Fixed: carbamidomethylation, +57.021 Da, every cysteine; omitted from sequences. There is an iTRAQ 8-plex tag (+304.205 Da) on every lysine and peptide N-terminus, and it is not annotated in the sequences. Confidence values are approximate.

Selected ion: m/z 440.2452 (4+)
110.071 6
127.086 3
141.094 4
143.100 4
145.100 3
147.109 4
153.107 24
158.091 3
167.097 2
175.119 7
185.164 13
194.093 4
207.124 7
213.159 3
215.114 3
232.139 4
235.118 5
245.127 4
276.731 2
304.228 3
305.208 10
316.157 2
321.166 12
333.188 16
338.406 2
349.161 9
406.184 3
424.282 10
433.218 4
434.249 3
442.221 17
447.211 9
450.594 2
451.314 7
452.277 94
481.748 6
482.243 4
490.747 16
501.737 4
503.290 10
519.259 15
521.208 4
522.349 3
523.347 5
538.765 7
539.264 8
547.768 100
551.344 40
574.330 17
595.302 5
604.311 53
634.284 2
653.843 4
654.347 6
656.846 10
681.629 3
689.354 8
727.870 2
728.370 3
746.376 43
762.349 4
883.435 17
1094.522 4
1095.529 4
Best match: FVIGGPHGDAGLTGR (confidence 99%)
Molecular formula: C71[13C]7H124N23[15N]O22
Calculated monoisotopic mass: 1756.9527 Da
Error: -0.6 ppm
Intensity explained: 82%
Cleavages seen: 14 of 14
Ions assigned:
110.071 6 imm H
127.086 3 ?
141.094 4 ?
143.100 4 ?
145.100 3 ?
147.109 4 ?
153.107 24 ?
158.091 3 y1-NH3+
167.097 2 y3++
175.119 7 y1+
185.164 13 int VI-CO
194.093 4 ?
207.124 7 int PH-CO
213.159 3 int VI
215.114 3 y2-NH3+
232.139 4 y2+
235.118 5 int PH
245.127 4 ?
276.731 2 ?
304.228 3 ?
305.208 10 whole tag
316.157 2 y3-NH3+
321.166 12 ?
333.188 16 y3+
338.406 2 ?
349.161 9 int GGPH
406.184 3 ?
424.282 10 a1+
433.218 4 y9-H2O++
434.249 3 ?
442.221 17 y9++
447.211 9 ?
450.594 2 ?
451.314 7 ?
452.277 94 b1+
481.748 6 ?
482.243 4 ?
490.747 16 y10++
501.737 4 ?
503.290 10 y5+
519.259 15 y11++
521.208 4 ?
522.349 3 ?
523.347 5 a2+
538.765 7 y12-H2O++
539.264 8 y12-H2O++ isotope
547.768 100 y12++
551.344 40 b2+
574.330 17 y6+
595.302 5 y13-H2O++
604.311 53 y13++
634.284 2 ?
653.843 4 y14++
654.347 6 y14++ isotope
656.846 10 b11++
681.629 3 ?
689.354 8 y7+
727.870 2 ?
728.370 3 y8-H2O+
746.376 43 y8+
762.349 4 ?
883.435 17 y9+
1094.522 4 y12+
1095.529 4 y12+ isotope

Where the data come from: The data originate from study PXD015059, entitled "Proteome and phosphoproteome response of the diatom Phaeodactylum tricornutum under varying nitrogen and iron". Origin (species): Phaeodactylum tricornutum. Sample details: material: cells; fraction: fraction 2. The data come from LTQ Orbitrap Velos.